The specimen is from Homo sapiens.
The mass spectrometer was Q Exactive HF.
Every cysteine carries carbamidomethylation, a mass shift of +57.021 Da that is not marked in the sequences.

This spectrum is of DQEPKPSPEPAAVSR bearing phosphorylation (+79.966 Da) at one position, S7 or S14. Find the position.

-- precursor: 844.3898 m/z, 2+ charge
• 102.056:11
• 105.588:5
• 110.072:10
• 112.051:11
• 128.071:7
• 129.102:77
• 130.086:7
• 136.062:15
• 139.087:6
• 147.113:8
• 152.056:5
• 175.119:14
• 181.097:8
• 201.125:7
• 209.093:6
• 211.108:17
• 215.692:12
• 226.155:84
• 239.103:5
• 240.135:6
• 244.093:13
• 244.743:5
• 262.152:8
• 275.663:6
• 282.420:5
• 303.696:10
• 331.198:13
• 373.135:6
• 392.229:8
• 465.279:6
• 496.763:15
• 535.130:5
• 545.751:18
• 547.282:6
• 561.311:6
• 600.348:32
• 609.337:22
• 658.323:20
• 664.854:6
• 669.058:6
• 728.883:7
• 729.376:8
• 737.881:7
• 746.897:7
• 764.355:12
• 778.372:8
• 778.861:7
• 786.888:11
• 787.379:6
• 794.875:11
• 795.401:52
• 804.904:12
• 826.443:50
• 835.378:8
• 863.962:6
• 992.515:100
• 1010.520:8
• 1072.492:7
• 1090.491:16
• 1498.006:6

The modification is assigned to S7: DQEPKPS(ph)PEPAAVSR. On the basis of y2 at 262.152, y6 at 600.348 and y8 at 826.443, the site that fits is S7, not S14.

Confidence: 99%
Peak assignments: immonium E 102.056, y1 175.119, internal PK 226.155, internal PAA 240.135, b2 244.093, y2 262.152, b3 373.135, y10-H3PO4^2 496.763, y10^2 545.751, y6 600.348, y12-H3PO4^2 609.337, y12^2 658.323, y14-H3PO4^2 737.881, b7-H3PO4 764.355, y14-NH3^2 778.372, y14-NH3^2 isotope 778.861, precursor-H3PO4^2 795.401, y8 826.443, precursor-H2O^2 835.378, y10-H3PO4 992.515, y10-H2O 1072.492, y10 1090.491